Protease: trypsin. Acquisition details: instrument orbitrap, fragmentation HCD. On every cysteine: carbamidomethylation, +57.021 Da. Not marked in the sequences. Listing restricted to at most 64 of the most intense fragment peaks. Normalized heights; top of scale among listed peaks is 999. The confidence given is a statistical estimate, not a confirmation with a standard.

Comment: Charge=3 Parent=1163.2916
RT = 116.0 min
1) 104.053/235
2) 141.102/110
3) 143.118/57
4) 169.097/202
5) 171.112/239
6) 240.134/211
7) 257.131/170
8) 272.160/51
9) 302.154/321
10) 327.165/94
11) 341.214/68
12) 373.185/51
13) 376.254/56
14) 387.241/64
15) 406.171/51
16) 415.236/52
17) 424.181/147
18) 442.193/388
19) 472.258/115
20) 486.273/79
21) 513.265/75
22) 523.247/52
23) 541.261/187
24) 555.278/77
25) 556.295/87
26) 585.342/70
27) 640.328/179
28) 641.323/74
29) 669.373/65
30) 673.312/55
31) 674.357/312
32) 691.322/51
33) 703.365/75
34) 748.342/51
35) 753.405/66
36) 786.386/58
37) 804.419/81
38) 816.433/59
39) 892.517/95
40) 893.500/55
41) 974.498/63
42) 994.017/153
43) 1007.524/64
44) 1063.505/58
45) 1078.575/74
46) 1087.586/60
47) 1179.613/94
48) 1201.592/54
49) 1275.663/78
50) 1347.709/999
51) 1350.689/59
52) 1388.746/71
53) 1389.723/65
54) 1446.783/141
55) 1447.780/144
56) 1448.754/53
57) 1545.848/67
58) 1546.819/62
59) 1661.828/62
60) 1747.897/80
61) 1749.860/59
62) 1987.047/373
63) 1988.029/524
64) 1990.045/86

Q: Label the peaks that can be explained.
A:
ion	m/z
M immonium	104.053
internal-PA-CO	141.102
a(2)	143.118
internal-PA	169.097
b(2)	171.112
internal-PAA	240.134
internal-GLT	272.160
b(3)	302.154
internal-PAAS	327.165
y(3)	376.254
a(4)	387.241
b(4)	415.236
internal-PAASD	442.193
b(5)	472.258
internal-PAASDV	541.261
b(6)	585.342
y(13)²⁺	674.357
y(8)	892.517
y(20)²⁺	994.017
y(9)	1007.524
b(10)	1063.505
y(10)	1078.575
y(11)	1179.613
b(12)	1275.663
y(13)	1347.709
b(13)	1388.746
y(14)	1446.783
y(14) M+1	1447.780
y(15)	1545.848
y(17)	1747.897
y(20)	1987.047

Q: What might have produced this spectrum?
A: VAMLGLTFDDVLLLPAASDVVPATADTSSQLTKK
Estimated probability: 99%